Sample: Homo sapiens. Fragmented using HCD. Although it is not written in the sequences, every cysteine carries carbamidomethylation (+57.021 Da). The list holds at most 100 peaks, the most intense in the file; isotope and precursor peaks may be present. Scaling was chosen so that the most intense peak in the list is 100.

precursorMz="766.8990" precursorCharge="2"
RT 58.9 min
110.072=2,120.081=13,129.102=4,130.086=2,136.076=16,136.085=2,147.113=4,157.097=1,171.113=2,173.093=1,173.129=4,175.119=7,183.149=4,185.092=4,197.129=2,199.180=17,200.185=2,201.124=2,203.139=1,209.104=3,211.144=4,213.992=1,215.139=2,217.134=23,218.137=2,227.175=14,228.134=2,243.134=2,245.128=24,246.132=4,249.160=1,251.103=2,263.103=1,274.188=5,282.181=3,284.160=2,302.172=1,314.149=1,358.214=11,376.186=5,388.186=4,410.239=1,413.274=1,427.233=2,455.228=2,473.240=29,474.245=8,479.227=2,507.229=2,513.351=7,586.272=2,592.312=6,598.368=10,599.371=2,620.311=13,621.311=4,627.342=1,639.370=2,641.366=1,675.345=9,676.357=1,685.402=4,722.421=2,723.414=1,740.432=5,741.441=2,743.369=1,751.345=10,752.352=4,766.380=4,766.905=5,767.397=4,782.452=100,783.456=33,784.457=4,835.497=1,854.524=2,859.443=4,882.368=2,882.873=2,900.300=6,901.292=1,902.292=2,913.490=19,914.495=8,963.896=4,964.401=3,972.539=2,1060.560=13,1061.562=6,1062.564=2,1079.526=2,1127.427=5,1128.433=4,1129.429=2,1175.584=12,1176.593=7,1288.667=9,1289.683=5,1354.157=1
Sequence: PFLDFMPSPQVVR
Certainty: 0.99
Alternatives: n/a
PTMs: none | Chemical formula: C72H109N17O18S | Theoretical neutral mass: 1531.7857 Da | Cleavages seen: 9 of 12 | From protein: Biotinidase (BTD, P43251) | Neutral mass: 1531.783 Da | Order not shown by the fragments: P1-F2, P9-V11
Assigned peaks: imm(F) at 120.081, PS-CO internal at 157.097, y1 at 175.119, PS internal at 185.092, a2 at 217.134, a2 iso1 at 218.137, QV internal at 228.134, b2 at 245.128, b2 iso1 at 246.132, DF internal at 263.103, y2 at 274.188, b3 at 358.214, FLD internal at 376.186, b4-H2O at 455.228, b4 at 473.240, b4 iso1 at 474.245, LDFM internal at 507.229, a5 at 592.312, y5 at 598.368, y5 iso1 at 599.371, b5 at 620.311, b5 iso1 at 621.311, y6 at 685.402, b6 at 751.345, b6 iso1 at 752.352, p++ at 766.905, y7 at 782.452, y7 iso1 at 783.456, y7 iso2 at 784.457, y8 at 913.490, y8 iso1 at 914.495, y9 at 1060.560, y9 iso1 at 1061.562, y9 iso2 at 1062.564, y10 at 1175.584, y10 iso1 at 1176.593, y11 at 1288.667